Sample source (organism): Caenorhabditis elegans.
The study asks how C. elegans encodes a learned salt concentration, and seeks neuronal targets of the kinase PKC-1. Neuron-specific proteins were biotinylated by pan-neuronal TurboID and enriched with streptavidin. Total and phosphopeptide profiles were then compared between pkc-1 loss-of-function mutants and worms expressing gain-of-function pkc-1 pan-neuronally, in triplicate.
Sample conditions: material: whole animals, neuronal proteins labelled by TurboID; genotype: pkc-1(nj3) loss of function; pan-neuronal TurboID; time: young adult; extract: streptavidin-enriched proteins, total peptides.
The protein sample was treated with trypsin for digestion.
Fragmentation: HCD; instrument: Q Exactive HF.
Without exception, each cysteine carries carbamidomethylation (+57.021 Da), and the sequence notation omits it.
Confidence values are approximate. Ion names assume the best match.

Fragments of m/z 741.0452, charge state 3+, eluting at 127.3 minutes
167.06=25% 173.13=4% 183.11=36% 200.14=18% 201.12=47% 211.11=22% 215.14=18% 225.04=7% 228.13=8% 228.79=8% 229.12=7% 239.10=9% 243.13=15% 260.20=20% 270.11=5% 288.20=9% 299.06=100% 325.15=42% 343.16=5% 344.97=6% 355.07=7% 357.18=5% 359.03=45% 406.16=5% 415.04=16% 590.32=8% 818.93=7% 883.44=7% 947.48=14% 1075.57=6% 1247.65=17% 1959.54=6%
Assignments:
  260.20 y2
  590.32 y6
  947.48 y9
  1075.57 y10
  1247.65 y12
  818.93 y15^2
  883.44 y16^2
  229.12 b2
  343.16 b3
  211.11 b2-H2O
  325.15 b3-H2O
  201.12 a2
  357.18 int. NLE
ID: EVNLEEFITAKDELSGADIK (strong)
Chemical formula: C97H157N23O36 | Calculated monoisotopic mass: 2220.1162 Da | Error: -1.1 ppm | Matched intensity: 37% | From protein: Probable 26S proteasome regulatory subunit 4 (rpt-2, O16368) | Residues: 380-399 | Organism: Caenorhabditis elegans | Observed mass: 2220.114 Da | Order not fixed by the main ion series: E1-V2, E6-I8, T9-A10, D12-L14, S15-D18, I19-K20